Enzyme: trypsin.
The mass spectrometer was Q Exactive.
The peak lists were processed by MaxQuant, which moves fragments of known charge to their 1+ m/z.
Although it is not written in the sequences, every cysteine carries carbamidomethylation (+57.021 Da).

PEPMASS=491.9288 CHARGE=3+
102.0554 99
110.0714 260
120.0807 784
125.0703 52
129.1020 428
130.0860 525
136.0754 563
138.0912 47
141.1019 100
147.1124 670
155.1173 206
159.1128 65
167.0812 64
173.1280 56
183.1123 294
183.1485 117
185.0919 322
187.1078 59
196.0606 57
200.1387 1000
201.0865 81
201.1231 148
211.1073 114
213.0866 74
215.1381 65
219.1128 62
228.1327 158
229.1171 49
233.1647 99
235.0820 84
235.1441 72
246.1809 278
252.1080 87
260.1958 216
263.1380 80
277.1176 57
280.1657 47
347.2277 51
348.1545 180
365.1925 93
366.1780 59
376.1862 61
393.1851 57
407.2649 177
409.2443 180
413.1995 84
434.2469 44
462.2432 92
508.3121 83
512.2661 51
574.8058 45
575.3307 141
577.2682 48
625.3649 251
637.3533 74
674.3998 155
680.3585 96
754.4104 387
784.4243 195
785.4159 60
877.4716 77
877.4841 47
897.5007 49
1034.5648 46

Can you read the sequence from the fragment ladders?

Precursor record: m/z 491.9288 | charge 3+ | neutral mass 1472.765 Da.

y series from the C-terminal end, starting value H2O + H+ (19.018):
y1 147.1124: +128.0946 = K
y2 246.1809: +99.0685 = V
y3 409.2443: +163.0634 = Y
y4 508.3121: +99.0678 = V
y5 637.3533: +129.0412 = E
y6 784.4243: +147.0710 = F
y7 897.5007: +113.0764 = L/I
y8 1034.5648: +137.0641 = H
MH+ exceeds the last y ion by 439.21, corresponding to residues left unassigned

b ions in order from the N-terminus, measured from a proton (1.007):
b2 213.0866: +212.0793 = tentatively D + P, order unknown
b(n) 577.2682: +364.1816 = residues left unassigned

Joining the ladders at b 213.0866 and y 1034.5648: 227.13 = tentatively A + R, or L/I + N, or Q + V, order unknown

Sequence with mass gaps: [gap 212.0793][gap 227.13]HLFEVYVK. L = Leu or Ile.

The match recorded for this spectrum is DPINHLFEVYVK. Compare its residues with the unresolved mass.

The gap of 212.0793 is DP, calculated 212.080.
The gap of 227.13 is IN, calculated 227.127.
Calculated mass 1472.766 Da; observed 1472.765 Da.

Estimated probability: 0.99
Annotation: 102.0554 (imm E); 110.0714 (imm H); 120.0807 (imm F); 129.1020 (y1-H2O); 130.0860 (y1-NH3); 136.0754 (imm Y); 147.1124 (y1); 185.0919 (a2); 200.1387 (int IN-CO); 201.1231 (int EV-CO); 211.1073 (int EV-H2O); 213.0866 (b2); 228.1327 (int IN); 229.1171 (int EV); 235.1441 (int VY-CO); 246.1809 (y2); 252.1080 (int NH); 263.1380 (int VY); 277.1176 (int FE); 365.1925 (int INH); 376.1862 (int FEV); 409.2443 (y3); 462.2432 (int PINH); 508.3121 (y4); 574.8058 (y9 2+); 575.3307 (int PINHL); 577.2682 (b5); 637.3533 (y5); 784.4243 (y6); 897.5007 (y7); 1034.5648 (y8)